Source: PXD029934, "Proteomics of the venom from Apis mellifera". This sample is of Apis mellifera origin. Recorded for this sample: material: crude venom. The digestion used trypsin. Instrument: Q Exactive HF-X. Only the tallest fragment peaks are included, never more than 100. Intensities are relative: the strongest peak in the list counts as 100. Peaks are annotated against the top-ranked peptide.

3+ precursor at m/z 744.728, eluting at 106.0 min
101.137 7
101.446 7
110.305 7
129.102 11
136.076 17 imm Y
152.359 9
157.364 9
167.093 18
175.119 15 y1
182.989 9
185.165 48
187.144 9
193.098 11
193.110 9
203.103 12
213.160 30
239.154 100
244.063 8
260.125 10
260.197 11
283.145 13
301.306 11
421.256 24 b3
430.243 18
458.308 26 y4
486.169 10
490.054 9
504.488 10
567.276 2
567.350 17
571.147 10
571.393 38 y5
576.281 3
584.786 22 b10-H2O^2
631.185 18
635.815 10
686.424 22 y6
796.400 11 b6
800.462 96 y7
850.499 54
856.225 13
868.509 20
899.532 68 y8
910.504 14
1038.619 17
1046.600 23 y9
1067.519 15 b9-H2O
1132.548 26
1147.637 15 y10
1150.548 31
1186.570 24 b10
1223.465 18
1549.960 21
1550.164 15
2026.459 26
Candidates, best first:
- LIH[+57.0215]PDYSTTTFVNDIAVLR (confidence 50%)
- [+57.0215]-LIHPDYSTTTFVNDIAVLR (confidence 20%)
- other (confidence 30%)
The peaks do not settle the modification site.